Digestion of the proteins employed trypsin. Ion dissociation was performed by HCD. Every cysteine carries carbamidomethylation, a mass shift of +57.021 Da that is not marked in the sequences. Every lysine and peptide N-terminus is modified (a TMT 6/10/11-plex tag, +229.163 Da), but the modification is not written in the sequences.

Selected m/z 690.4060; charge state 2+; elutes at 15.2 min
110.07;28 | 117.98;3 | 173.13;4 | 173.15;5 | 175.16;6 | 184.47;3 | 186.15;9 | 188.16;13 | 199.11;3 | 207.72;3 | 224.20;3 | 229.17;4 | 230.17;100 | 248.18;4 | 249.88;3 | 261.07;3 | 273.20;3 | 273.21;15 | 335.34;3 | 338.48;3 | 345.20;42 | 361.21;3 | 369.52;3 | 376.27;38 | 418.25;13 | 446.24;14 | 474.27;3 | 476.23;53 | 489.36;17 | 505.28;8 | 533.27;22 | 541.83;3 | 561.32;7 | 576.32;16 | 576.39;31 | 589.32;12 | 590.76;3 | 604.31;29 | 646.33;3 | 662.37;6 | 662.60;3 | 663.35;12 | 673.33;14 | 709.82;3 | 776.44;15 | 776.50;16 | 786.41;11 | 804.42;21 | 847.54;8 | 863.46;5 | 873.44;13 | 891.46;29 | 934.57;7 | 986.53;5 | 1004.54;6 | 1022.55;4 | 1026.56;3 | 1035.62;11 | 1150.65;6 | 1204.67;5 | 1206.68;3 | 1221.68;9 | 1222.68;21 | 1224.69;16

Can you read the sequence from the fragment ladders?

With a charge of 2+, the precursor at m/z 690.4060 amounts to 1378.797 Da as a neutral molecule.

y ions read from the C-terminal end; the starting point is water plus a proton (19.018):
y1 376.27: +357.25 = K(+229.16)
y2 489.36: +113.09 = L/I
y3 576.39: +87.03 = S
y5 776.50: +200.11 = a mass that would fit L/I + S, or T + V
y6 847.54: +71.04 = A
y7 934.57: +87.03 = S
y8 1035.62: +101.05 = T
Between the last y ion and the whole peptide (MH+): 344.18 = D with the terminal +229.16

b series | from N-terminus | start H+ (1.007):
b1 345.20: +344.19 = D with the terminal +229.16
b2 446.24: +101.04 = T
b3 533.27: +87.03 = S
b4 604.31: +71.04 = A
b6 804.42: +200.11 = a mass that would fit L/I + S, or T + V
b7 891.46: +87.04 = S
b8 1004.54: +113.08 = L/I
Last b ion to whole peptide (MH+, less water): 357.25 = K(+229.16)

So far the sequence reads DTSA[200.11 Da]SLK, with masses in place of the unread parts. Mass does not tell L from I, so L stands for either.

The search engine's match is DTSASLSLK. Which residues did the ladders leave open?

200.11: SL, 200.116 by calculation
Peptide mass: 1378.807 Da (calculated).

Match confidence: confident
Explained peaks: 230.17 [whole tag], 345.20 [b1+], 376.27 [y1+], 418.25 [a2+], 446.24 [b2+], 489.36 [y2+], 505.28 [a3+], 533.27 [b3+], 576.32 [a4+], 576.39 [y3+], 604.31 [b4+], 673.33 [b5-H2O+], 776.50 [y5+], 786.41 [b6-H2O+], 804.42 [b6+], 847.54 [y6+], 863.46 [a7+], 873.44 [b7-H2O+], 891.46 [b7+], 934.57 [y7+], 986.53 [b8-H2O+], 1004.54 [b8+], 1035.62 [y8+]